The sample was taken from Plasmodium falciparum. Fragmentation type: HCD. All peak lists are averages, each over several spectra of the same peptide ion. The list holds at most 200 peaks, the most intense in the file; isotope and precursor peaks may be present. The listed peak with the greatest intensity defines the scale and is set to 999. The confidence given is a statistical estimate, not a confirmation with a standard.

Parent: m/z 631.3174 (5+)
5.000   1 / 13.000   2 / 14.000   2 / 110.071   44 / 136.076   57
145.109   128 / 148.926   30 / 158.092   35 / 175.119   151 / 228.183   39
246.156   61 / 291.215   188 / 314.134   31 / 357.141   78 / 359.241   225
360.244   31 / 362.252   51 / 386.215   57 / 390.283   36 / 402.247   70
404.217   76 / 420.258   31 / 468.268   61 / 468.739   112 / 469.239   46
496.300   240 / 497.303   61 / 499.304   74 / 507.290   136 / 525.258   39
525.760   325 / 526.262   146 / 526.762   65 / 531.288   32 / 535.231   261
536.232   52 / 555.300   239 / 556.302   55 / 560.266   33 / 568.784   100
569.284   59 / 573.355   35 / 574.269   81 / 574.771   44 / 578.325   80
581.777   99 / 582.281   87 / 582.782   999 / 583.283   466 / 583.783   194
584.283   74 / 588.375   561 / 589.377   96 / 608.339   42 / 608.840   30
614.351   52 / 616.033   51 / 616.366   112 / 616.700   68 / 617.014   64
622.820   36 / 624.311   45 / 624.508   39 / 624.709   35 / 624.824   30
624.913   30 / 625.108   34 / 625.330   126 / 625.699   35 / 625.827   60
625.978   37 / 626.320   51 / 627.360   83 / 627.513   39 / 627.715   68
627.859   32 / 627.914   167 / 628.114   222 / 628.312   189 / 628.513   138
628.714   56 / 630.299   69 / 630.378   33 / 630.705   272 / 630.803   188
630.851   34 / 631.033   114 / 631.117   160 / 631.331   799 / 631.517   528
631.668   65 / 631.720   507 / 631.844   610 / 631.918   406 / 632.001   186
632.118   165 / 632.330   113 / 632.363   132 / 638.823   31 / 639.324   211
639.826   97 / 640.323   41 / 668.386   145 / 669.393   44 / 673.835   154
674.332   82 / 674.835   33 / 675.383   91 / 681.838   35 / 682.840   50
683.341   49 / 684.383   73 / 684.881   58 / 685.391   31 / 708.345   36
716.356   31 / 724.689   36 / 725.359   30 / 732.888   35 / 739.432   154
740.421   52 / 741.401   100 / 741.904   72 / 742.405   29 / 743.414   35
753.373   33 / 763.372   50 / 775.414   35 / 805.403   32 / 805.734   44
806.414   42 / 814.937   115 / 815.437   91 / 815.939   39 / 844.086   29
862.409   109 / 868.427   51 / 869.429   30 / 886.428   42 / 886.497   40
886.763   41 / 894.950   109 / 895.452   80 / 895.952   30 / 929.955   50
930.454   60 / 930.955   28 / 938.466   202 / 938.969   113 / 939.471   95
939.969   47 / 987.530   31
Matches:
1. [+144.1021]-MSGDK[+144.1021]ENNISC[+57.0215]FNNK[+144.1021]LENEHIAR, 99%
Mods: an iTRAQ 4-plex tag on the N-terminus, an iTRAQ 4-plex tag on K5, carbamidomethylation on C11 and an iTRAQ 4-plex tag on K15; Molecular formula: C123[13C]9H214N39[15N]3O43S2; Calculated monoisotopic mass: 3151.5504 Da; Order not shown by the fragments: M1-D4, N18-E19
Interpreted peaks: y1 175.119 | y2 246.156 | y3 359.241 | y4 496.300 | y7 868.427 | y9^2 627.360 | y10^2 684.383 | y11^2 741.401 | y12^2 814.937 | y13^2 894.950 | y14^2 938.466 | y14^3 625.978 | b4 535.231 | b5^2 404.217 | b6^2 468.739 | b7^2 525.760 | b8^2 582.782 | b9^2 639.324 | b10^2 682.840 | b15^3 724.689 | b17^3 805.403 | b19^3 886.428 | y1-17 158.092 | y11-17^2 732.888 | y12-17^2 806.414 | y14-17^2 929.955 | b8-17^2 574.269 | b10-18^2 673.835 | precursor-18^5 627.715 | precursor-17^5 627.914 | internal K[+144.1021]E 402.247 | Imm-H 110.071 | intact tag 145.109 | y3 13C 360.244 | b6^2 13C 469.239 | y4 13C 497.303 | b7^2 13C 526.262 | b7^2 13C2 526.762 | b4 13C 536.232 | b8-17^2 13C 574.771 | b8^2 13C 583.283 | b8^2 13C2 583.783 | b8^2 13C3 584.283 | y14^3 13C 626.320 | y9^2 13C 627.859 | precursor-17^5 13C 628.114 | precursor-17^5 13C2 628.312 | precursor-17^5 13C3 628.513 | b9^2 13C 639.826 | b9^2 13C2 640.323 | b10-18^2 13C 674.332 | b10-18^2 13C2 674.835 | b10^2 13C 683.341 | y10^2 13C 684.881 | y10^2 13C2 685.391 | y11^2 13C 741.904 | y11^2 13C2 742.405 | b17^3 13C 805.734 | y12^2 13C 815.437 | y12^2 13C2 815.939 | y7 13C 869.429 | b19^3 13C 886.763 | y13^2 13C 895.452 | y13^2 13C2 895.952 | y14-17^2 13C 930.454 | y14-17^2 13C2 930.955 | y14^2 13C 938.969 | y14^2 13C2 939.471 | y14^2 13C3 939.969